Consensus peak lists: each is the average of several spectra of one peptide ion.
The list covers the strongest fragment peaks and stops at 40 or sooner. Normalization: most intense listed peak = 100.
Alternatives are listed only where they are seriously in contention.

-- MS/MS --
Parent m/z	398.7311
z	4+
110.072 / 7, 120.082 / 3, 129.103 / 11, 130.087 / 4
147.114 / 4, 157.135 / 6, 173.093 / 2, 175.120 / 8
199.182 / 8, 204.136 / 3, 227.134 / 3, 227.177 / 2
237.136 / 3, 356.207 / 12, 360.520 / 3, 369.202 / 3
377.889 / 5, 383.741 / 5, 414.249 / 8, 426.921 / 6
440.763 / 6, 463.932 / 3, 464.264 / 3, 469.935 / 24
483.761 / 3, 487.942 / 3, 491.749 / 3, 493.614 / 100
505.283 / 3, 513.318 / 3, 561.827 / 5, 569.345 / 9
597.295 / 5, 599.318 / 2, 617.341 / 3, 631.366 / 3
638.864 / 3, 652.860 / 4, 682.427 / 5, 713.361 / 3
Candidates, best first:
1) LAERLENPRVPAAR [99%]
Mods: none
Chemical formula: C68H118N24O20
Theoretical neutral mass: 1590.8954 Da
Matched intensity: 59%
Bonds covered: 10 of 13
What each peak is: a(2) = 157.135 | y(1) = 175.120 | y(7)(2+) = 383.741 | y(4) = 414.249 | y(11)(3+) = 426.921 | y(8)(2+) = 440.763 | y(12)(3+) = 469.935 | y(13)(3+) = 493.614 | y(9)(2+) = 505.283 | y(5) = 513.318 | y(10)(2+) = 561.827 | y(11)-NH3(2+) = 631.366

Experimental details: Sampled organism(s): Escherichia coli. The data were collected using HCD fragmentation.